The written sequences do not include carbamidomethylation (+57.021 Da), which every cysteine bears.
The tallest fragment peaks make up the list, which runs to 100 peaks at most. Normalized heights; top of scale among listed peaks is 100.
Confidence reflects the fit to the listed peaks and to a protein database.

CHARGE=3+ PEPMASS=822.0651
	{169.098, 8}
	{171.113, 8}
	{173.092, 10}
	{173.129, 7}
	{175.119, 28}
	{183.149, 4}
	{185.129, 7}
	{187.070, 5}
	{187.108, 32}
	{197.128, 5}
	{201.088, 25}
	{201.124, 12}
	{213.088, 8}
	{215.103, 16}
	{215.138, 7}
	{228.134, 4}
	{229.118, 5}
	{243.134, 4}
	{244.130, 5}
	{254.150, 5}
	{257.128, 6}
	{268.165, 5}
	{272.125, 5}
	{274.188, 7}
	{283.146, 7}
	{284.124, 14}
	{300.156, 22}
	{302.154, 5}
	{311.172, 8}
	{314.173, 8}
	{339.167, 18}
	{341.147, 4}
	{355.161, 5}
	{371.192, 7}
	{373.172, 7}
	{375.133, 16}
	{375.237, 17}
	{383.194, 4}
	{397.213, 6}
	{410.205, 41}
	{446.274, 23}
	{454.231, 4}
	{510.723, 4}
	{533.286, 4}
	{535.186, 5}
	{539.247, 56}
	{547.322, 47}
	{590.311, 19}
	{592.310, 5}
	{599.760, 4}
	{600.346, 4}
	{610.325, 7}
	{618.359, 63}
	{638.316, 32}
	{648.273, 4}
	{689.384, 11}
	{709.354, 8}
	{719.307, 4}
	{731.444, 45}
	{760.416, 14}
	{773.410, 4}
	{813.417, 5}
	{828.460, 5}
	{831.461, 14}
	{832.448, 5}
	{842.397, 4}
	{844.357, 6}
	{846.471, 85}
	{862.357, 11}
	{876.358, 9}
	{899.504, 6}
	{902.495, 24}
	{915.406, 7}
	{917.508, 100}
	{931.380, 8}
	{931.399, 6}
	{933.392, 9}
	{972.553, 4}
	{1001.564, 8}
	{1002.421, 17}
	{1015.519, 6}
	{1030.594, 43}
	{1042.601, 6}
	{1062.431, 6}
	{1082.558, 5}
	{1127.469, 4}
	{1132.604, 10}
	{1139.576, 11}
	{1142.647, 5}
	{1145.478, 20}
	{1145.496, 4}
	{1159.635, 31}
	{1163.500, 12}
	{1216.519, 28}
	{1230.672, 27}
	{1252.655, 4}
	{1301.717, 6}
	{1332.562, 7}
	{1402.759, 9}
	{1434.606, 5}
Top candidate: DVCGTTDLAETAAELADLATATVR
Probability: 0.99
Molecular formula: C101H170N28O41S | Theoretical neutral mass: 2463.1799 Da | Precursor mass error: -2.6 ppm | Share of listed intensity explained: 61% | Cleavages seen: 17 of 23 | From protein: Bifunctional glutamine synthetase adenylyltransferase/adenylyl-removing enzyme (glnE, A0ABY3Z863) | Organism: Streptomyces rimosus | Neutral mass: 2463.173 Da
Ion assignments: 175.119 is y1+, 274.188 is y2+, 375.237 is y3+, 446.274 is y4+, 547.322 is y5+, 618.359 is y6+, 731.444 is y7+, 846.471 is y8+, 917.508 is y9+, 1030.594 is y10+, 1159.635 is y11+, 1230.672 is y12+, 1301.717 is y13+, 1402.759 is y14+, 215.103 is b2+, 375.133 is b3+, 862.357 is b8+, 1163.500 is b11+, 1434.606 is b14+, 600.346 is y6-H2O+, 828.460 is y8-H2O+, 899.504 is y9-H2O+, 844.357 is b8-H2O+, 1145.478 is b11-H2O+, 1216.519 is b12-H2O+, 187.108 is a2+, 173.092 is TA internal, 173.129 is TV-CO internal, 185.129 is LA internal, 187.070 is AD internal, 201.088 is AE internal, 201.124 is TV internal, 215.138 is EL-CO internal, 229.118 is DL internal, 243.134 is EL internal, 244.130 is TAA internal, 272.125 is AAE internal, 300.156 is DLA internal, 314.173 is LAE internal, 371.192 is ADLA internal, 373.172 is AETA internal

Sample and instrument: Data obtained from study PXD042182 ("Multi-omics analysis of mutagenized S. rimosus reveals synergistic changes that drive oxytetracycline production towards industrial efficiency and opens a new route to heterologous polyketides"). Sample from Streptomyces rimosus subsp. rimosus. The sample: material: cells. Proteins were subjected to digestion with trypsin. These spectra were measured on Q Exactive HF. Fragment peaks have been charge-reduced to 1+ wherever their charge could be determined.